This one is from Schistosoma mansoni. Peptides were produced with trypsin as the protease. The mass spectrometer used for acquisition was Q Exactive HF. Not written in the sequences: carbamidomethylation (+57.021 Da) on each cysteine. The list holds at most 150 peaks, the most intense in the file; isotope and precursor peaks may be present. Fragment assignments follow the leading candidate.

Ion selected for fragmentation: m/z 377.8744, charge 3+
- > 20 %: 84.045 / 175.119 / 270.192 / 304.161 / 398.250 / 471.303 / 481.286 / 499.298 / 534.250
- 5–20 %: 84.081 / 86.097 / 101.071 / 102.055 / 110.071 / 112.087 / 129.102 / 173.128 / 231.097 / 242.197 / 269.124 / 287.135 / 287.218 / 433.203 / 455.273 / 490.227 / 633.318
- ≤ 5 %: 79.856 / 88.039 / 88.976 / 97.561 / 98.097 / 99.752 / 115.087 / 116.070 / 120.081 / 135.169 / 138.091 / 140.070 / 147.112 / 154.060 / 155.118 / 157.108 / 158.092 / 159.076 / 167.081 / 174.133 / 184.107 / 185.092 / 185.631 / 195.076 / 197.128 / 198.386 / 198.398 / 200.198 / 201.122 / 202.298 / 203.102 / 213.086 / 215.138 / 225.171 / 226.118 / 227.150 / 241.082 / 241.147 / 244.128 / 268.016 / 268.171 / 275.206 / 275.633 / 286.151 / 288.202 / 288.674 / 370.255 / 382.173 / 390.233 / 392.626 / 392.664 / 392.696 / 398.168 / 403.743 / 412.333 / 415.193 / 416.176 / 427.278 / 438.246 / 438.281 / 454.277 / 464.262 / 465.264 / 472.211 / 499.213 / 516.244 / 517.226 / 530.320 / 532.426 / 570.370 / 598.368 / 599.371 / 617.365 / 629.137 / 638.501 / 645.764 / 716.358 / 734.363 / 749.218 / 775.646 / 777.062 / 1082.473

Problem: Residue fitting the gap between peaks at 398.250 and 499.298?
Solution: Difference 101.048, in line with threonine (T) (residue mass 101.048).

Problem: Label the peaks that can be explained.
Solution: {"175.119": "y1", "304.161": "y2", "433.203": "y3", "534.250": "y4", "633.318": "y5", "734.363": "y6", "270.192": "b2", "398.250": "b3", "499.298": "b4", "598.368": "b5", "157.108": "y1-H2O", "158.092": "y1-NH3", "286.151": "y2-H2O", "287.135": "y2-NH3", "415.193": "y3-H2O", "416.176": "y3-NH3", "516.244": "y4-H2O", "517.226": "y4-NH3", "716.358": "y6-H2O", "481.286": "b4-H2O", "241.147": "b4-H2O^2", "242.197": "a2", "370.255": "a3", "471.303": "a4", "570.370": "a5", "173.128": "int(TV-CO)", "201.122": "int(TV)", "203.102": "int(TE-CO)", "213.086": "int(TE-H2O)", "231.097": "int(TE)", "84.045": "imm. E-H2O", "86.097": "imm. L/I", "101.071": "imm. Q", "102.055": "imm. E", "112.087": "imm. R-NH3", "174.133": "int(TV-CO) isotope", "599.371": "b5 isotope"}

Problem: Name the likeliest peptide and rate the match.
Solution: RIQTVTEER (99%)

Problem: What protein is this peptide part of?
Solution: LTD domain-containing protein (A0A5K4FFR4), residues 92 to 100.

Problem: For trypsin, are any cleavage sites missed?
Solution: missed=1; after R1.